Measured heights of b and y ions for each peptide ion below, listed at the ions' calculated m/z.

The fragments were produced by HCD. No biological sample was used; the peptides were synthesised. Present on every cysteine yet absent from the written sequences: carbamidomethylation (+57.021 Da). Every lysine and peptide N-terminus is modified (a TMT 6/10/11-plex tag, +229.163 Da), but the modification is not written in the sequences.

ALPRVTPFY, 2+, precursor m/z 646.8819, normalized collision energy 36
182.081 (10) (y1)
301.207 (52) (b1)
329.150 (34) (y2)
334.226 (42) (b4 2+)
383.760 (4) (b5 2+)
414.291 (100) (b2)
426.202 (69) (y3)
434.284 (26) (b6 2+)
482.811 (7) (b7 2+)
527.250 (15) (y4)
556.345 (42) (b8 2+)
667.445 (7) (b4)
867.561 (17) (b6)
879.472 (71) (y7)
992.556 (38) (y8)
1111.682 (6) (b8)

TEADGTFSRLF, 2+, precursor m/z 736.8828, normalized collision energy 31
166.086 (3) (y1)
279.170 (5) (y2)
331.218 (12) (b1)
435.271 (2) (y3)
460.260 (19) (b2)
522.303 (3) (y4)
531.298 (10) (b3)
597.801 (55) (b9 2+)
646.325 (88) (b4)
654.343 (18) (b10 2+)
669.372 (4) (y5)
703.346 (10) (b5)
770.420 (3) (y6)
804.394 (28) (b6)
827.441 (100) (y7)
942.468 (9) (y8)
951.462 (16) (b7)
1013.505 (17) (y9)
1038.494 (10) (b8)
1142.548 (15) (y10)

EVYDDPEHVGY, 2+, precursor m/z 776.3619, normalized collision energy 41
182.081 (2) (y1)
239.103 (3) (y2)
359.213 (40) (b1)
458.281 (32) (b2)
475.230 (4) (y4)
607.780 (1) (b8 2+)
621.345 (16) (b3)
736.371 (40) (b4)
851.398 (100) (b5)
948.451 (7) (b6)
1077.494 (26) (b7)

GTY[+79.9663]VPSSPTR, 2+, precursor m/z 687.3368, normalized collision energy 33
175.119 (66) (y1)
276.167 (6) (y2)
287.192 (29) (b1)
373.219 (100) (y3)
388.239 (15) (b2)
460.251 (93) (y4)
547.283 (6) (y5)
631.269 (19) (b3)
644.336 (57) (y6)
730.337 (82) (b4)
743.405 (11) (y7)
827.390 (3) (b5)
914.422 (20) (b6)
986.434 (4) (y8)
1001.454 (10) (b7)
1087.482 (10) (y9)
1199.555 (13) (b9)

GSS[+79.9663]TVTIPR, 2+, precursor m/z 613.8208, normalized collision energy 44
175.119 (72) (y1)
272.172 (100) (y2)
287.192 (25) (b1)
374.224 (18) (b2)
385.256 (18) (y3)
486.303 (21) (y4)
585.372 (11) (y5)
686.420 (14) (y6)
741.338 (2) (b5)

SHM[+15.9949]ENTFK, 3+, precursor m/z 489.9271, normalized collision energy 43
227.634 (49) (b2 2+)
262.176 (2) (y2 2+)
301.152 (20) (b3 2+)
317.202 (35) (b1)
365.673 (7) (b4 2+)
376.276 (83) (y1)
454.261 (100) (b2)
523.344 (47) (y2)
601.297 (2) (b3)
624.392 (21) (y3)
738.435 (6) (y4)
867.477 (3) (y5)

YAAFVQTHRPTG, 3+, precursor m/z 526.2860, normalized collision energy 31
274.140 (10) (y3)
284.154 (11) (y5 2+)
334.677 (12) (y6 2+)
398.707 (4) (y7 2+)
430.241 (15) (y4)
448.241 (9) (y8 2+)
464.271 (7) (b2)
521.775 (4) (y9 2+)
535.308 (58) (b3)
567.300 (30) (y5)
652.359 (17) (b9 2+)
668.347 (54) (y6)
682.376 (100) (b4)
781.445 (31) (b5)
796.406 (40) (y7)
895.474 (8) (y8)
909.503 (5) (b6)
1010.551 (3) (b7)

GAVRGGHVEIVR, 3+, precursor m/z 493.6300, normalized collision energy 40
175.119 (100) (y1)
274.187 (8) (y2)
358.229 (9) (b2)
387.271 (14) (y3)
432.754 (19) (b7 2+)
457.297 (10) (b3)
482.288 (17) (b8 2+)
516.314 (25) (y4)
546.809 (66) (b9 2+)
596.849 (9) (y11 2+)
603.351 (10) (b10 2+)
615.382 (25) (y5)
652.885 (14) (b11 2+)
866.484 (9) (y8)

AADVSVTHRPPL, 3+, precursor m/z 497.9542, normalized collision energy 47
132.102 (1) (y1)
229.155 (21) (y2)
301.207 (13) (b1)
310.187 (5) (y5 2+)
326.207 (21) (y3)
372.244 (14) (b2)
482.309 (9) (y4)
487.271 (100) (b3)
586.340 (19) (b4)
619.367 (8) (y5)
673.372 (12) (b5)
720.415 (9) (y6)
772.440 (1) (b6)
819.484 (2) (y7)